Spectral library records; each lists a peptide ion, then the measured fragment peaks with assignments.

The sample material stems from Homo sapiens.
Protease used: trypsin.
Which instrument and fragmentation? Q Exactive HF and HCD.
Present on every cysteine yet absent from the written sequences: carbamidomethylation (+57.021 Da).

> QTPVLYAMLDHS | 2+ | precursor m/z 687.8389
-----
120.0810 100
129.1022 85
136.0759 67 imm Y
140.0707 40
169.1330 83 int. PV-28
175.1196 20
184.1084 51
185.0925 42
197.1289 55 int. PV
202.1185 20 a2
207.1122 20 int. YA-28
207.7665 70
212.1031 50 b2-18
225.0985 22 y2-18
227.1748 15
230.1144 37 b2
235.1079 20 int. YA
243.1089 37 y2
244.1659 44
302.2614 25
302.3026 49
310.1408 22 b3-17
310.2122 20 int. PVL
358.1356 63 y3
381.2140 20
409.2077 24 b4-17
602.2596 22 y5
673.3007 63 y6
675.3495 16 int. PVLYAM
685.3788 16
818.3597 22 y7-18
836.3610 64 y7
844.4081 19
848.9453 45
864.4529 15
866.4474 16
931.4494 17
949.4398 51 y8
950.4551 17
1145.5621 52 y10
-----
Assignment confidence: 99%